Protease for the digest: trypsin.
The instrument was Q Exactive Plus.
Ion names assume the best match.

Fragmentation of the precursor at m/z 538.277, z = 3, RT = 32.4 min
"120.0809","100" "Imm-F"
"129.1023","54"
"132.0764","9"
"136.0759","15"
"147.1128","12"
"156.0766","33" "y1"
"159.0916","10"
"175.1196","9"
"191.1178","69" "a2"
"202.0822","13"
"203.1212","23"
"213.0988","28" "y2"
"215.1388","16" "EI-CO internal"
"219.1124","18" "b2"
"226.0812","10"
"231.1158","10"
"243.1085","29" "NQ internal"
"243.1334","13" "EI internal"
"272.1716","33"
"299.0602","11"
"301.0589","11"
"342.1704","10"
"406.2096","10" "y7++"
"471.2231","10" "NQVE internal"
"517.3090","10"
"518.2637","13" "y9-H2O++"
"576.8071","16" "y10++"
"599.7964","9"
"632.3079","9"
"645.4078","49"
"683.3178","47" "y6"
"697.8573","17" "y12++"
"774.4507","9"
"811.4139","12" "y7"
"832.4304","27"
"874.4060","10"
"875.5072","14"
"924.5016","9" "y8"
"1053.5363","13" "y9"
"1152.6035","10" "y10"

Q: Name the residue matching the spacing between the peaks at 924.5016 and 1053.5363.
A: Delta = 129.0347; match: glutamate (E) (residue mass 129.0426).

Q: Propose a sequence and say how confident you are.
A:
1. AFNQVEIKPEMIGH, probability 99%